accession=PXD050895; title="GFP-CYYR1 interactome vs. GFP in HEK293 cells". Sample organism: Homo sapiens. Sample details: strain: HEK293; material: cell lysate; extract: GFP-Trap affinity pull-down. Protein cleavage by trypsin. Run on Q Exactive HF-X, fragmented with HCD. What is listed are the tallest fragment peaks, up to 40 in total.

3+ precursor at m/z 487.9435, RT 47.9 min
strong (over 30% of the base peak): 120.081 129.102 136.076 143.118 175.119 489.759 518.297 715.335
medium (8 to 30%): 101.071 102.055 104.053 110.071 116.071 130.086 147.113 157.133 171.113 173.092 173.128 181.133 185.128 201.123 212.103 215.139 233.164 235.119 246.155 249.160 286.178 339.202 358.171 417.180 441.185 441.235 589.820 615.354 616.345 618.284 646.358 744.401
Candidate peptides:
1) GILSLPHQASPVSR, probability 0.99
Modified residues: none
Theoretical neutral mass: 1460.8100 Da
Precursor mass error: -0.9 ppm
Matched intensity: 31%
Backbone bonds with an ion: 7 of 13
Protein's organism: Homo sapiens
Measured neutral mass: 1460.809 Da
Labelled peaks: 101.071 = imm. Q; 110.071 = imm. H; 143.118 = a2; 171.113 = b2; 175.119 = y1; 441.235 = y8^2+; 489.759 = y9^2+; 589.820 = y11^2+; 616.345 = y6; 646.358 = y12^2+; 744.401 = y7
Probable second peptide in the scan: KIEFPMPNEEAR (3+, m/z 487.58): 246.155 = y2; 518.297 = b4; 615.354 = b5; 618.284 = y5; 715.335 = y6